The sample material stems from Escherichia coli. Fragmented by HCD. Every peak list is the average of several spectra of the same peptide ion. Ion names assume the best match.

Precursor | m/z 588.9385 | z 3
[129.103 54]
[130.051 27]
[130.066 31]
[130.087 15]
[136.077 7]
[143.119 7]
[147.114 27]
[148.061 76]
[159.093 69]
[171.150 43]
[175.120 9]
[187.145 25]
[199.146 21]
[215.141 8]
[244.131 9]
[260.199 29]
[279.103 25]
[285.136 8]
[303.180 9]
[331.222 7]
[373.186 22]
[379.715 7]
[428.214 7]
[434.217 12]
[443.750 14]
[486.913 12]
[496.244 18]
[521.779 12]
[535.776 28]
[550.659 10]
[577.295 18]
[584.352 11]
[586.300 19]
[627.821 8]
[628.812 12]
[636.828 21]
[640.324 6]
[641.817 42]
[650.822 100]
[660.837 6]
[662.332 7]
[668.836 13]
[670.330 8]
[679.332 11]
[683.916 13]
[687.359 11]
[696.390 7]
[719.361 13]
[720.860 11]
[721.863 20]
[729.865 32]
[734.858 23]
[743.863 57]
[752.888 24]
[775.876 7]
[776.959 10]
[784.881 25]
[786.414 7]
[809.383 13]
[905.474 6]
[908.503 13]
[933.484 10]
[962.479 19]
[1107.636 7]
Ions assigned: 148.061 (y1 +E), 279.103 (y2 +M), 373.186 (b3 +RTD), 786.414 (b7), 933.484 (b8 +F), 535.776 (b9^2 +H), 586.300 (b10^2 +T), 650.822 (b11^2 +E), 743.863 (b12^2 +W), 809.383 (b13^2 +M), 130.051 (y1-H2O), 577.295 (b10-H2O^2), 641.817 (b11-H2O^2), 734.858 (b12-H2O^2), 244.131 (DK internal), 285.136 (FH internal), 159.093 (immonium W)
Matches:
1) RTDKEGVFHTEWME, probability 99%
Explained intensity: 44%